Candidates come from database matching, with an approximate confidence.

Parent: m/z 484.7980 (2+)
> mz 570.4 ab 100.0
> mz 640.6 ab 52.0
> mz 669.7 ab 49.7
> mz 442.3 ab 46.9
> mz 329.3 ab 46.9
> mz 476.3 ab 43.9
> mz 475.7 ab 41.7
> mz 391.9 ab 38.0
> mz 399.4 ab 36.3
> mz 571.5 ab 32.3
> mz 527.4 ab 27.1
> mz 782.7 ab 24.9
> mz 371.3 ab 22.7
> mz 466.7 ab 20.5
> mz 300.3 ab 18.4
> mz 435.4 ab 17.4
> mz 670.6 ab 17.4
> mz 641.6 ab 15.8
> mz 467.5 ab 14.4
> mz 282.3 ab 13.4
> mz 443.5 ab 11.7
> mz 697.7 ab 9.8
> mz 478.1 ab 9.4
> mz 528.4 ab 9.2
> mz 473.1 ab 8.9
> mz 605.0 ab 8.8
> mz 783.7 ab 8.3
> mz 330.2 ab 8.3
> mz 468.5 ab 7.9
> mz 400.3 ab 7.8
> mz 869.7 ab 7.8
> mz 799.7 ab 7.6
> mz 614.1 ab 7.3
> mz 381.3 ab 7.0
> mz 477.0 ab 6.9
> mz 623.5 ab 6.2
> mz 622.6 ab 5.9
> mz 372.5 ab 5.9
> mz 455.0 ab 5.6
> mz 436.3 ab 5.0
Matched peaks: 570.4 y5+, 640.6 b6+, 669.7 y6+, 442.3 y4+, 329.3 y3+, 475.7 precursor-H2O++, 391.9 y7++, 399.4 b4+, 571.5 y5+ isotope, 527.4 b5+, 782.7 y7+, 371.3 a4+, 300.3 b3+, 435.4 y8++, 670.6 y6+ isotope, 641.6 b6+ isotope, 282.3 b3-H2O+, 443.5 y4+ isotope, 528.4 b5+ isotope, 783.7 y7+ isotope, 400.3 b4+ isotope, 869.7 y8+, 381.3 b4-H2O+, 623.5 b6-NH3+, 622.6 b6-H2O+
Likeliest peptide: VSLVQIPGR
Conf.: 0.99
Molecular formula: C43H77N13O12
Calculated mass: 967.5815 Da
Error: -0.0 ppm
Matched intensity: 80%
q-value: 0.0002
Neutral mass: 967.581 Da
Order not shown by the fragments: P7-R9

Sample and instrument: The sample was taken from Selaginella moellendorffii. Recorded for this sample: run type: fraction series; material: green tissue; extract: native protein extract, size exclusion chromatography; fraction: SEC fraction 03. The peptides come from proteins digested with trypsin. Acquisition was done on Orbitrap Fusion Lumos. MS2 resolution: low (0.5 m/z tolerance).